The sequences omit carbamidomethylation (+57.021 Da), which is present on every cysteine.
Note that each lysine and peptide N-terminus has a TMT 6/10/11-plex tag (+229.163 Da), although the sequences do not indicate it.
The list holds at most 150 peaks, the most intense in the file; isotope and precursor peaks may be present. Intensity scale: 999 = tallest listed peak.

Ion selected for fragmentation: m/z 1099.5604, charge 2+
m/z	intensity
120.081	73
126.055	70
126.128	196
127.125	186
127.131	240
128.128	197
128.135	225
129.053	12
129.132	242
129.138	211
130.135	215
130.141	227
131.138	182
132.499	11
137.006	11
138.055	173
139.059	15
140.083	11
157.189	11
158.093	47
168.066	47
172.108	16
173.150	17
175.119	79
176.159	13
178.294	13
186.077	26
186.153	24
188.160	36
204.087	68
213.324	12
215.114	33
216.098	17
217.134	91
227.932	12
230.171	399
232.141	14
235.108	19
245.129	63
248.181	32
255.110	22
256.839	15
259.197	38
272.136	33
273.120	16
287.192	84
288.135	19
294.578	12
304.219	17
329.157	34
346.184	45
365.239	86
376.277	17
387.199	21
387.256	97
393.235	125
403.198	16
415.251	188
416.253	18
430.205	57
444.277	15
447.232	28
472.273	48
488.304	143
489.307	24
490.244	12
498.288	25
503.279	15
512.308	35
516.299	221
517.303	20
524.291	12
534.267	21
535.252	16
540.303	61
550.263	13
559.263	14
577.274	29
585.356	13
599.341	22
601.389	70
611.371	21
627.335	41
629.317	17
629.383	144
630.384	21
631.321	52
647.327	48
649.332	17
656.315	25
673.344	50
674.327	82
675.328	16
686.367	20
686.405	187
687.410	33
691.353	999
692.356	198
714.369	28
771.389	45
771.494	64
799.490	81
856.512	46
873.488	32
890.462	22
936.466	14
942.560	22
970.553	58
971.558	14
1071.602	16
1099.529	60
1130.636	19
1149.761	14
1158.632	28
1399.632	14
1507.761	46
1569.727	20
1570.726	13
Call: GQTLGLGNTSFSDPFTGGGR, 0.99
PTMs: only the fixed ones
Formula: C92[13C]4H149N26[15N]O32
Precursor error: +4.4 ppm
Backbone bonds with an ion: 15 of 19
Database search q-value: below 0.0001
Protein match: Phospholipase A-2-activating protein (Plaa, P27612)
Residues: 457-476
Taxon: Mus musculus
Observed mass: 2197.106 Da
Annotated peaks:
* 175.12 = y1
* 232.14 = y2
* 346.18 = y4
* 447.23 = y5
* 691.35 = y7
* 1399.63 = y14
* 1569.73 = y16
* 287.19 = b1
* 415.25 = b2
* 516.30 = b3
* 629.38 = b4
* 686.41 = b5
* 799.49 = b6
* 856.51 = b7
* 970.55 = b8
* 1071.60 = b9
* 1158.63 = b10
* 1507.76 = b13
* 158.09 = y1-NH3
* 215.11 = y2-NH3
* 272.14 = y3-NH3
* 329.16 = y4-NH3
* 430.21 = y5-NH3
* 577.27 = y6-NH3
* 673.34 = y7-H2O
* 674.33 = y7-NH3
* 498.29 = b3-H2O
* 611.37 = b4-H2O
* 259.20 = a1
* 387.26 = a2
* 488.30 = a3
* 601.39 = a4
* 771.49 = a6
* 942.56 = a8
* 1130.64 = a10
* 216.10 = NT internal
* 217.13 = PF-CO internal
* 235.11 = SF internal
* 245.13 = PF internal
* 255.11 = GNT-H2O internal
* 273.12 = GNT internal
* 403.20 = PFTG internal
* 120.08 = immonium F
* 230.17 = cleaved tag
* 126.13 = reporter
* 127.13 = reporter
* 127.13 = reporter
* 128.13 = reporter
* 128.14 = reporter
* 129.13 = reporter
* 129.14 = reporter
* 130.14 = reporter
* 130.14 = reporter
* 131.14 = reporter
* 416.25 = b2 iso1
* 489.31 = a3 iso1
* 517.30 = b3 iso1
* 630.38 = b4 iso1
* 675.33 = y7-NH3 iso1
* 687.41 = b5 iso1
* 692.36 = y7 iso1
* 971.56 = b8 iso1
* 1570.73 = y16 iso1

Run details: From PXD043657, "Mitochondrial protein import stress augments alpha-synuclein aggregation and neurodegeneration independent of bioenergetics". Species: Mus musculus. Recorded for this sample: material: spinal cord, Triton X-100 insoluble fraction; extract: 0.5% Triton X-100 insoluble fraction. The enzyme used for digestion was trypsin. The instrument used was Orbitrap Fusion Lumos.